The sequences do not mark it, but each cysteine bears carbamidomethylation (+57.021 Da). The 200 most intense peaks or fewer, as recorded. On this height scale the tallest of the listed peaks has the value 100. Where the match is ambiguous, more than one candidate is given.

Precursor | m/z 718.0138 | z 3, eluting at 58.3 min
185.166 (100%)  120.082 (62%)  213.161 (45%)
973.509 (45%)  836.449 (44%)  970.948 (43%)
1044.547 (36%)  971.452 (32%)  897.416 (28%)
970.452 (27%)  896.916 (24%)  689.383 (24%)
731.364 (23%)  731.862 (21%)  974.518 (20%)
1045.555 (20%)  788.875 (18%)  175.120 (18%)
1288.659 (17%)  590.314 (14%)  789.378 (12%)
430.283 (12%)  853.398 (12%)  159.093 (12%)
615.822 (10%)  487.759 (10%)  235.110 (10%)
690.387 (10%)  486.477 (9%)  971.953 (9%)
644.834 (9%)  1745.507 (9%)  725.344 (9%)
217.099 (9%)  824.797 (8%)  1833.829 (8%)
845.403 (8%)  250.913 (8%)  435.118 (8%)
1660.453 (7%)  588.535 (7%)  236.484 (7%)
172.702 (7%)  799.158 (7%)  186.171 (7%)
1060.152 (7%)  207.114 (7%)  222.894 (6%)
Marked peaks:
ion	m/z
y1	175.120
y4	430.283
y5	590.314
y6	689.383
y7	836.449
y8	973.509
y9	1044.547
y10^2+	615.822
y13^2+	731.364
y14^2+	788.875
y15^2+	853.398
y16^2+	896.916
y17^2+	970.452
b2	213.161
a2	185.166
internal FS-28	207.114
internal FS-18	217.099
internal FS	235.110
F immonium	120.082
W immonium	159.093
a2 M+1	186.171
y6 M+1	690.387
y13^2+ M+1	731.862
y14^2+ M+1	789.378
y16^2+ M+1	897.416
y17^2+ M+1	970.948
y17^2+ M+2	971.452
y17^2+ M+3	971.953
y8 M+1	974.518
y9 M+1	1045.555
Possible sequences:
#1 LVFSEDSSGWAHFVCGVVR: 99%
Modified residues: only the fixed ones; Calculated mass: 2151.0208 Da; Mass error: -0.6 ppm; Intensity explained: 83%; Backbone bonds with an ion: 13 of 18; From protein: Uncharacterized protein LOC113496134 (LOC113496134, A0A7E5VRY9); Taxon: Trichoplusia ni; Measured neutral mass: 2151.020 Da

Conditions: The biological source of the sample is Trichoplusia ni. Experimental condition: strain: High Five cells; material: purified recombinant human UBR4/KCMF1/CALM1 complex with copurified insect proteins; extract: HisTrap affinity and size-exclusion purification. Digestion enzyme: trypsin. Tandem mass spectra were obtained on Orbitrap Exploris 480 by means of HCD fragmentation.